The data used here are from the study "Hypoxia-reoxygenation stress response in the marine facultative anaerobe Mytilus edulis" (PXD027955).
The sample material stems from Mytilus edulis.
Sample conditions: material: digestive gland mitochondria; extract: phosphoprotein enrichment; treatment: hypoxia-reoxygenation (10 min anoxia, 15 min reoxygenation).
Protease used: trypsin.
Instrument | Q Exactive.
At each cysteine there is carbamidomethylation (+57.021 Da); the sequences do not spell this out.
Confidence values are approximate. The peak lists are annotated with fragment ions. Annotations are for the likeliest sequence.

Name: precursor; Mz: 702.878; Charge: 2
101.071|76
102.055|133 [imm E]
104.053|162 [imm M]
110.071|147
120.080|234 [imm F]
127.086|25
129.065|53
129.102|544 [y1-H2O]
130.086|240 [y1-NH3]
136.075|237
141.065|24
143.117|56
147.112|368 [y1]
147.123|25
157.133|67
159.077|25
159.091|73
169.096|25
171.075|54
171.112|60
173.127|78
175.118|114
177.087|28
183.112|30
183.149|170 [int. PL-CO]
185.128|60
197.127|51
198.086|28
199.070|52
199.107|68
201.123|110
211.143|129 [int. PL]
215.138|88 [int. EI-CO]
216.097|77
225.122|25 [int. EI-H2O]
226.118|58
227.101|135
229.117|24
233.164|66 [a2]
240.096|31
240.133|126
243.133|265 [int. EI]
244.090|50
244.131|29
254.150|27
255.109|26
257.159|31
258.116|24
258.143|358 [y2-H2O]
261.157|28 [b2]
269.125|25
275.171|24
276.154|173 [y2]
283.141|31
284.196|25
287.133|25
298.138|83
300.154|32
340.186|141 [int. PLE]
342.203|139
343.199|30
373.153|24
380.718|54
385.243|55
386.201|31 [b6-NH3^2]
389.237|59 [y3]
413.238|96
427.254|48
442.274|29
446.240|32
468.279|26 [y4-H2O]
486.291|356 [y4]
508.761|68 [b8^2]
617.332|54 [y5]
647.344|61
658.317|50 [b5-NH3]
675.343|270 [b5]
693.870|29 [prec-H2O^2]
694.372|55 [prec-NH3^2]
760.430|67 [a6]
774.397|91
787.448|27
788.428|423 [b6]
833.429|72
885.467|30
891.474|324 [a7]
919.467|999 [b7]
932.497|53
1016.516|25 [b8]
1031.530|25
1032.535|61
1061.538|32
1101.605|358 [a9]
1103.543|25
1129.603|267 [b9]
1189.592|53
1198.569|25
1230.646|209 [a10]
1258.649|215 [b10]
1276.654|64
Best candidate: FIREEIMPLEK
Certainty: 0.99
Other candidates: none close
Mods: none | Chemical formula: C64H105N15O18S | Neutral mass: 1403.741 Da